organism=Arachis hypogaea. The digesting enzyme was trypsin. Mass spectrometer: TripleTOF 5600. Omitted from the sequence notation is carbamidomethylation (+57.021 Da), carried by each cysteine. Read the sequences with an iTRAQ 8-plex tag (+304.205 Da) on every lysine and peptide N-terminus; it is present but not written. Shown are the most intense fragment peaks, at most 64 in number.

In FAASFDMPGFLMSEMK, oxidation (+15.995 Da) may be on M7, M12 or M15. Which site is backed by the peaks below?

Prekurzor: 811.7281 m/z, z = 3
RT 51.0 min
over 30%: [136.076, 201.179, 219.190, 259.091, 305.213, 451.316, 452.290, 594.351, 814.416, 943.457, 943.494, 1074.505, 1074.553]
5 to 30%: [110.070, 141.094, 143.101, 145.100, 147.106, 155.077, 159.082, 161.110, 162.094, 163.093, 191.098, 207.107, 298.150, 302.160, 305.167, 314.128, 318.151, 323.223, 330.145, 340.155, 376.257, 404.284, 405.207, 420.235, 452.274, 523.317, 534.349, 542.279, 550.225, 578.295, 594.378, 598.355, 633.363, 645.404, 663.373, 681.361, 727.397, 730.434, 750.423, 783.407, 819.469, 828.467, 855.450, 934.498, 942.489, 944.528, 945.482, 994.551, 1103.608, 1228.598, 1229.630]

The modification is on M15: FAASFDMPGFLMSEM(+15.99)K. Localization to M15 is in line with y2 at 598.355, y3 at 727.397 and y4 at 814.416; localization to M12 is not. Compatible with y4 at 814.416, b7 at 1074.505 and b9 at 1228.598: M15. Not compatible: M7.

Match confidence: almost certain
Fragment annotation: 451.316 y1; 598.355 y2; 727.397 y3; 814.416 y4; 945.482 y5; 452.274 b1; 523.317 b2; 594.351 b3; 828.467 b5; 943.494 b6; 1074.505 b7; 1228.598 b9; 994.551 y6-64; 663.373 b4-18; 305.213 whole tag